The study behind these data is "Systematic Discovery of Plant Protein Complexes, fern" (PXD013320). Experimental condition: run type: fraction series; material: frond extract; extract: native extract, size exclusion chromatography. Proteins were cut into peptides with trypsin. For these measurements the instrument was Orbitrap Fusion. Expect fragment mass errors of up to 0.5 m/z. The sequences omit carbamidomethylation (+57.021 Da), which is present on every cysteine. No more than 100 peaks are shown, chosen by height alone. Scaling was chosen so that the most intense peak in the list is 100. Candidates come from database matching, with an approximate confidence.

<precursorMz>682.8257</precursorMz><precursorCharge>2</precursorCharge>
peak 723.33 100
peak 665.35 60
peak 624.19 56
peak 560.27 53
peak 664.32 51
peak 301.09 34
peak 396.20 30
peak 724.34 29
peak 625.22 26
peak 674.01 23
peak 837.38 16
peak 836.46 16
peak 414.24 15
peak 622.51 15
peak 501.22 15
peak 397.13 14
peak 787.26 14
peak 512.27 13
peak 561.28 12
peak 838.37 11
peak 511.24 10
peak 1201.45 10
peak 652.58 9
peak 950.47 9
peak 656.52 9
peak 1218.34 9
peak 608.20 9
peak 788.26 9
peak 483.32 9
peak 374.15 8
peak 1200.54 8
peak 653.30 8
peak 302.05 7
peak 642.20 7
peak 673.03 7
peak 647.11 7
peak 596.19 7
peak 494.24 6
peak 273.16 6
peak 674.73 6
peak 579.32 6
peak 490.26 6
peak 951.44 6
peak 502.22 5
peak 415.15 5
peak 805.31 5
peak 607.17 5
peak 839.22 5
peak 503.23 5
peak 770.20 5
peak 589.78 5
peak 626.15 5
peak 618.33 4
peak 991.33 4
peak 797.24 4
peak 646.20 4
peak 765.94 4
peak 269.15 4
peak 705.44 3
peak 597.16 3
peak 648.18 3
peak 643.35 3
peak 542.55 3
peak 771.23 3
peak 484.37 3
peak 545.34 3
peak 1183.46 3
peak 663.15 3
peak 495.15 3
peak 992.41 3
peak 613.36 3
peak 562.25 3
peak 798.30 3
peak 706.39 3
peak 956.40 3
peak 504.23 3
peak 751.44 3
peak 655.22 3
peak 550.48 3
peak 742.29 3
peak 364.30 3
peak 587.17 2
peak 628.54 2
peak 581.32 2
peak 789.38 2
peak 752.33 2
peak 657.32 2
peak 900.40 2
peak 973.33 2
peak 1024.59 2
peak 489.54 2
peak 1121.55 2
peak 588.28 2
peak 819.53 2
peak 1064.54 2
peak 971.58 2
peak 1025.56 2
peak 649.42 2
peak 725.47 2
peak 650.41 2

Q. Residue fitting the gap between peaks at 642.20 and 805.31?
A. Gap 163.11: tyrosine (Y), residue mass 163.06.

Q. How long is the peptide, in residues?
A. It contains 13 residues.

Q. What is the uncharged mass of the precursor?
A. Applying (m/z − 1.00728) × 2 yields 1363.637 Da.

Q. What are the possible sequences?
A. EGGGNNIYGENIK
How sure: secure
Alternatives: none

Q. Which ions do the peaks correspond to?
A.
273.16 a4
301.09 b4
374.15 y3
415.15 b5
501.22 a6
503.23 y4
511.24 b6-H2O
560.27 y5
624.19 b7-H2O
642.20 b7
643.35 b7+i
674.01 parent-H2O^2
705.44 y6-H2O
723.33 y6
724.34 y6+i
787.26 b8-H2O
805.31 b8
836.46 y7
950.47 y8
951.44 y8+i
973.33 b10-H2O
991.33 b10
992.41 b10+i
1064.54 y9
1121.55 y10
1200.54 b12-H2O
1201.45 b12-NH3